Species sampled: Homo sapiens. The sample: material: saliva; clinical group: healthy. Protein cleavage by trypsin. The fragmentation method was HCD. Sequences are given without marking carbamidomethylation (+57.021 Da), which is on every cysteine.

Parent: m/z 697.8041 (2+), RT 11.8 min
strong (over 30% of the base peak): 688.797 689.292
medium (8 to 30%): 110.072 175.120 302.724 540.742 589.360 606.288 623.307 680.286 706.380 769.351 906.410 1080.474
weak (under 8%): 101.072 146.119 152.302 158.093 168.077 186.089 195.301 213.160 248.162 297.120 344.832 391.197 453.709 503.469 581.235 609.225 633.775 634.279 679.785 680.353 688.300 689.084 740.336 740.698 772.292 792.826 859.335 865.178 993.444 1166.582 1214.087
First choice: QGQ[Deamidated]SSHYSQTDR [high, 99%]
Modifications: deamidation on Q3
Elemental formula: C55H83N19O24
Monoisotopic mass: 1393.5858 Da
Precursor error: +5.6 ppm
Explained intensity: 70%
Residues whose order the peaks leave open: S8-Q9, T10-D11
Explained peaks:
a1 101.07
imm. H 110.07
a2 158.09
b2-H2O 168.08
y1 175.12
b2 186.09
b3-H2O 297.12
y3 391.20
y7 2+ 453.71
y9 2+ 540.74
y5 606.29
b6-NH3 609.23
y11 2+ 633.78
precursor-H2O 2+ 688.80
precursor-NH3 2+ 689.29
y6 769.35
b7-NH3 772.29
y7 906.41
y8 993.44
y9 1080.47